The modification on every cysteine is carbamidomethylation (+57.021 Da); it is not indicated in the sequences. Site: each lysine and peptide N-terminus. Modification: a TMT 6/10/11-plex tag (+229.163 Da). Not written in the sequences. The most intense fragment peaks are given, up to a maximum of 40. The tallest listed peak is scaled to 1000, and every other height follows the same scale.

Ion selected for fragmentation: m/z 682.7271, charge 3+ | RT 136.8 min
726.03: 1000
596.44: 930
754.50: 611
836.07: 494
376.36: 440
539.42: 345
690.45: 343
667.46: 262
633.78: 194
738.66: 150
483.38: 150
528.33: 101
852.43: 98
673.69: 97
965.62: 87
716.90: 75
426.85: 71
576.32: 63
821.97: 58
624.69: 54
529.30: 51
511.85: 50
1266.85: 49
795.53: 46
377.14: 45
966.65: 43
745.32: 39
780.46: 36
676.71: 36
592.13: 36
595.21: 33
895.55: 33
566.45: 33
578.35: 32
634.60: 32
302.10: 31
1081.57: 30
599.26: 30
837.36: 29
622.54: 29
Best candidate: ALNPLGGLGEDLAGYK
Estimated probability: 99%
Chemical formula: C87[13C]8H154N20[15N]2O27
Precursor error: +1.6 ppm
Explained intensity: 89%
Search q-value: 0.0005
Neutral mass: 2045.159 Da
Peptide ends: one end was not made by the enzyme
Stretches of unproven order: A1-N3, P4-L5
Annotation:
726.03: 1000 b13++
596.44: 930 y3+
754.50: 611 b14++
836.07: 494 b15++
376.36: 440 y1+
539.42: 345 y2+
690.45: 343 b12++
667.46: 262 y4+
633.78: 194 b11++
738.66: 150 b5+
483.38: 150 b8++
528.33: 101 b3+
852.43: 98 b7+
673.69: 97 unknown
965.62: 87 b8+
716.90: 75 b13-H2O++
426.85: 71 unknown
576.32: 63 b10++
821.97: 58 unknown
624.69: 54 unknown
529.30: 51 unknown
511.85: 50 b9++
1266.85: 49 b11+
795.53: 46 b6+
377.14: 45 unknown
966.65: 43 b8+ 13C
745.32: 39 unknown
780.46: 36 y5+
676.71: 36 unknown
592.13: 36 unknown
595.21: 33 unknown
895.55: 33 y6+
566.45: 33 unknown
578.35: 32 y3-H2O+
634.60: 32 unknown
302.10: 31 unknown
1081.57: 30 y8+
599.26: 30 unknown
837.36: 29 unknown
622.54: 29 unknown

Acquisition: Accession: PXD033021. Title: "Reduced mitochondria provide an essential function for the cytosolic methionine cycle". The sample was prepared from Paratrimastix pyriformis. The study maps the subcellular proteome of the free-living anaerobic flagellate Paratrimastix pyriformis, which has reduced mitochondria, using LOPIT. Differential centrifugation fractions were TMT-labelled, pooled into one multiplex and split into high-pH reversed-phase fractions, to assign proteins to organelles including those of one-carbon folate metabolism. Recorded for this sample: material: cells; tmt channels: differential centrifugation subcellular fractions (LOPIT). Digestion protease: trypsin. Measured on Orbitrap Fusion (CID). Fragment tolerance: 0.5 m/z.